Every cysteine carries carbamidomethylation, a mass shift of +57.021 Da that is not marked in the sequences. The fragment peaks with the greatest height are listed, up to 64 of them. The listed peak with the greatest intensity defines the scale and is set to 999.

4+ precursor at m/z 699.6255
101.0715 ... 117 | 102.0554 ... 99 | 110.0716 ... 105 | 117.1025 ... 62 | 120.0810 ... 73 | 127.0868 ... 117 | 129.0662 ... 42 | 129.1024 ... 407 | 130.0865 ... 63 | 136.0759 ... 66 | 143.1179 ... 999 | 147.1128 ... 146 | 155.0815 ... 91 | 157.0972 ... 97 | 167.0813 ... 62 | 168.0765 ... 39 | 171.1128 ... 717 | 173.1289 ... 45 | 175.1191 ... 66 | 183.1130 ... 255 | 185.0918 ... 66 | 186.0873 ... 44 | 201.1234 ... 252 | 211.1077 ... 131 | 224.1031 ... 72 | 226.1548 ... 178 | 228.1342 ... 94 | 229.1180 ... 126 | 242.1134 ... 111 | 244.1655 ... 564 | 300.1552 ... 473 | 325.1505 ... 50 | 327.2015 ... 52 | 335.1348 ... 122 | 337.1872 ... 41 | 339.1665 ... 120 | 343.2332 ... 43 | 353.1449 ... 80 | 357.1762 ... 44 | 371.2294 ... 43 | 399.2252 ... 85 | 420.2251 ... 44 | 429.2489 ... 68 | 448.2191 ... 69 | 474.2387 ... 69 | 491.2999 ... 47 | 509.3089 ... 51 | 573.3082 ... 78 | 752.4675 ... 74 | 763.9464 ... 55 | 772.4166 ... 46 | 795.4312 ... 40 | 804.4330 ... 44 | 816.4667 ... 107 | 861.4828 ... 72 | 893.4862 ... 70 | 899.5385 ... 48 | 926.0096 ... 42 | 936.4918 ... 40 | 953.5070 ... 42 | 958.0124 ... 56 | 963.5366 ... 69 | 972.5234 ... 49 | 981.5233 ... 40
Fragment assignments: 147.1128 y(1), 244.1655 y(2), 343.2332 y(3), 816.4667 y(7), 963.5366 y(8), 763.9464 y(13)^2, 893.4862 y(16)^2, 958.0124 y(17)^2, 171.1128 b(2), 300.1552 b(3), 399.2252 b(4), 129.1024 y(1)-H2O, 130.0865 y(1)-NH3, 226.1548 y(2)-H2O, 752.4675 y(7)-CH4SO, 899.5385 y(8)-CH4SO, 861.4828 y(16)-CH4SO^2, 926.0096 y(17)-CH4SO^2, 143.1179 a(2), 371.2294 a(4), 127.0868 internal GP-CO, 155.0815 internal GP, 157.0972 internal PS-CO, 167.0813 internal PS-H2O, 173.1289 internal SL-CO, 183.1130 internal SL-H2O, 185.0918 internal PS, 186.0873 internal QG, 201.1234 internal SL, 211.1077 internal VE-H2O, 224.1031 internal GPS-H2O, 228.1342 internal VQ, 229.1180 internal VE, 242.1134 internal GPS, 339.1665 internal EVQ-H2O, 357.1762 internal EVQ, 474.2387 internal PTM(ox)K, 573.3082 internal PTM(ox)KV, 101.0715 immonium Q, 102.0554 immonium E, 110.0716 immonium H, 120.0810 immonium F
Potential peptides:
1. AVEVQGPSLESGDHGKIKFPTM(ox)KVPK (prob. 90%)
Modifications: oxidation on M22; Molecular formula: C124H203N33O38S; Precursor mass error: +1.5 ppm; Measured neutral mass: 2794.473 Da

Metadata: Sample from Homo sapiens. Sample details: material: primary fibroblasts; treatment: untreated control; extract: cytoplasmic fraction; method: LC-MS/MS data-dependent, Q Exactive, label-free. Protease used: trypsin. Fragmentation: HCD.